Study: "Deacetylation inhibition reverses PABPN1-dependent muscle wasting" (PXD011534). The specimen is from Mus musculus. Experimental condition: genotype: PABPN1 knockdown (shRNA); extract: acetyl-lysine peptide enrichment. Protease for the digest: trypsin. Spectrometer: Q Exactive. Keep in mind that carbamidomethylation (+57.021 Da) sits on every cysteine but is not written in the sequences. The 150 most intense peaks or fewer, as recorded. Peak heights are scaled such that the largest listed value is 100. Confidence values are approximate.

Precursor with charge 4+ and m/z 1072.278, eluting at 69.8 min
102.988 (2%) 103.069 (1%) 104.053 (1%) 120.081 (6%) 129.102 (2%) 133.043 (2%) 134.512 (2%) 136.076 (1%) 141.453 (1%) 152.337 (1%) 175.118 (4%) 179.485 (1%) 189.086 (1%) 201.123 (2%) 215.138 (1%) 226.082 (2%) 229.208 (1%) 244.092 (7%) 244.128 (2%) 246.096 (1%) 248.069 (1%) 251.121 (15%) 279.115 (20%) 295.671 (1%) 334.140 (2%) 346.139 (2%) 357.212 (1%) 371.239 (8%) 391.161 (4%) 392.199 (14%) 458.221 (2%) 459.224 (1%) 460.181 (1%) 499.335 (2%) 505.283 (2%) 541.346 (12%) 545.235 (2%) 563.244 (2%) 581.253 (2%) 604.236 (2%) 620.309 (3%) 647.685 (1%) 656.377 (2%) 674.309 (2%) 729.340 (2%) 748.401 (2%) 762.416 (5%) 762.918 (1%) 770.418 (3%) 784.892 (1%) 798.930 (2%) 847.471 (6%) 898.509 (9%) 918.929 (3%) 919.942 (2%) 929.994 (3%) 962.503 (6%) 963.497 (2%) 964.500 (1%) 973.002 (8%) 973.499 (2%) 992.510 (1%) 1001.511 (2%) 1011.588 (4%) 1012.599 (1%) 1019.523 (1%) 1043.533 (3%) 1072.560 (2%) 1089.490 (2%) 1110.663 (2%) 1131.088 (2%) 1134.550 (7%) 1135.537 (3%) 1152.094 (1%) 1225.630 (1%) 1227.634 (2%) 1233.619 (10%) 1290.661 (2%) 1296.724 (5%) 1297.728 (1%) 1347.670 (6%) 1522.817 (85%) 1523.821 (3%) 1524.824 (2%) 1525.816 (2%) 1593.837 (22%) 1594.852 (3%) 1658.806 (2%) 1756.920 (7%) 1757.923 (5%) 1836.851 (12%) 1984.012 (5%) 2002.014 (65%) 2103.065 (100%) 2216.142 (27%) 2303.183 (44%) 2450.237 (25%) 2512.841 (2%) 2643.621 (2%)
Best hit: MFIIDKVDGDVCSLNEFSITGSTYAPEGEVLKNDK[Acetyl]PVR
Est. probability: 0.98
Calculated mass: 4285.0923 Da | Backbone bonds with an ion: 28 of 37 | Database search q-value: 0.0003 | Protein: Sarcoplasmic/endoplasmic reticulum calcium ATPase 1 (Atp2a1, Q8R429) | Location: 366-403 | Precursor neutral mass: 4285.083 Da
Peak identities: y19 2103.065, y13 1522.817, y18 2002.014, y21 2303.183, y20 2216.142, y22 2450.237, y14 1593.837, b2 279.115, a2 251.121, b3 392.199, y4 541.346, b16 1836.851, b11 1233.619, y7 898.509, y3 371.239, y17 2+ 973.002, y15 1756.920, internal NE 244.092, b10 1134.550, imm(F) 120.081, b8 962.503, b7 847.471, y15 iso1 1757.923, y11 1296.724, y18-H2O 1984.012, internal NEF 391.161, y8 1011.588, y1 175.118, y14 iso1 1594.852, b16 2+ 918.929, y19-NH3 2+ 1043.533, b5 620.309, y6 770.418, y13 iso1 1523.821, y17 2+ iso1 973.499, y13 iso2 1524.824, internal NE-H2O 226.082, y18 2+ 1001.511, imm(C(cam)) 133.043, b6 748.401, y9 1110.663, y5 656.377, y13 iso3 1525.816, b4 505.283, internal DKVD 458.221, internal DK 244.128, internal SL 201.123, internal IDK 357.212, imm(M) 104.053, b9 1019.523, internal CS 248.069, internal ST 189.086, y22 2+ 1225.630, imm(Y) 136.076, internal IT 215.138, y21 2+ 1152.094, y11 iso1 1297.728, y8 iso1 1012.599, y18-H2O 2+ 992.510